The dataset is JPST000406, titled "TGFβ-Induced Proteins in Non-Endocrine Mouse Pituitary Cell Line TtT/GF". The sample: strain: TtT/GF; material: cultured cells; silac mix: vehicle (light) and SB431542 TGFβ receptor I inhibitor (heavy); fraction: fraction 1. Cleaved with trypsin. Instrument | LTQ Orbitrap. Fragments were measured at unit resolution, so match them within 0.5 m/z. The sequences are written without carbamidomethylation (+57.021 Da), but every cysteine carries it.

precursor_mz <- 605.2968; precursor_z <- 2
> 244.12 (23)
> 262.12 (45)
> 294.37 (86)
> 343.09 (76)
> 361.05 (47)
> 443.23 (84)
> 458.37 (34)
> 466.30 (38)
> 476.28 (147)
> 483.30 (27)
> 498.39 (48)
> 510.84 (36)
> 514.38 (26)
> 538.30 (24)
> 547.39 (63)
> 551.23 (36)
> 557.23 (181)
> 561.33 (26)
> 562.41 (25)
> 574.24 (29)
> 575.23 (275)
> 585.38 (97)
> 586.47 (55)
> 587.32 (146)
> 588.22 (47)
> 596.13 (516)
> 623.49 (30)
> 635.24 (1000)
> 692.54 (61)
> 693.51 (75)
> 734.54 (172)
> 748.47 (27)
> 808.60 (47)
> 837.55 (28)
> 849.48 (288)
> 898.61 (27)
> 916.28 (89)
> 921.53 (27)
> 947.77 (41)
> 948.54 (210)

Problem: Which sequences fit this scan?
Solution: {"CTVDVPEDLR(+6)": 0.99}

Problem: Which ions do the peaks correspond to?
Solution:
* 244.12 = b2-H2O
* 262.12 = b2
* 294.37 = y2
* 343.09 = b3-H2O
* 361.05 = b3
* 458.37 = b4-H2O
* 476.28 = b4
* 538.30 = y4
* 557.23 = b5-H2O
* 575.23 = b5
* 596.13 = precursor-H2O 2+
* 635.24 = y5
* 734.54 = y6
* 849.48 = y7
* 916.28 = b8
* 948.54 = y8

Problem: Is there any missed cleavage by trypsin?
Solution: No missed sites.

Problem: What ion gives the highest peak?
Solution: mz=635.24; ion=y5; description=the last 5 residues (PEDLR), charge 1+